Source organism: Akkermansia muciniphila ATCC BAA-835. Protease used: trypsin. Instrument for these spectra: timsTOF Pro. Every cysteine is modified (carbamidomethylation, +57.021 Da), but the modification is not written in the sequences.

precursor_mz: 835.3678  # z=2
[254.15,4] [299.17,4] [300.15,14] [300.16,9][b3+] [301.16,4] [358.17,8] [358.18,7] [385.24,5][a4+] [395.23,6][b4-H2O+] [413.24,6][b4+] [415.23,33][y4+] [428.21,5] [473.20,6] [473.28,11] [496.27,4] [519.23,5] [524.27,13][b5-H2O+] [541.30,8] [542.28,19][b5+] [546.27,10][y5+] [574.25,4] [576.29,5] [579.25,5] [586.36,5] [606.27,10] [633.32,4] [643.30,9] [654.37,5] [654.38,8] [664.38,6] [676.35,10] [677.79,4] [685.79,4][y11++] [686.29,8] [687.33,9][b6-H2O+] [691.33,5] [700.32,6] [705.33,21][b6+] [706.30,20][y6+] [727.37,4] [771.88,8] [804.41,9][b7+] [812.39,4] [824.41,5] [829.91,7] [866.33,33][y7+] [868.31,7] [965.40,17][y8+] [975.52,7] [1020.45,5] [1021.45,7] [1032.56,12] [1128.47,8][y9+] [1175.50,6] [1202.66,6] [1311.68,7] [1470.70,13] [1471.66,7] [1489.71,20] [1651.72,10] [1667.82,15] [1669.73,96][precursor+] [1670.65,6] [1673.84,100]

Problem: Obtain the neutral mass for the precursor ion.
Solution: Applying (m/z − 1.00728) × 2 yields 1668.721 Da.

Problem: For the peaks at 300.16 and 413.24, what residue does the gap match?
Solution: That is a gap of 113.08, so it matches leucine or isoleucine (L/I) (residue mass 113.08).

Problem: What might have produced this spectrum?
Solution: EGILEYVCCMPNGK - high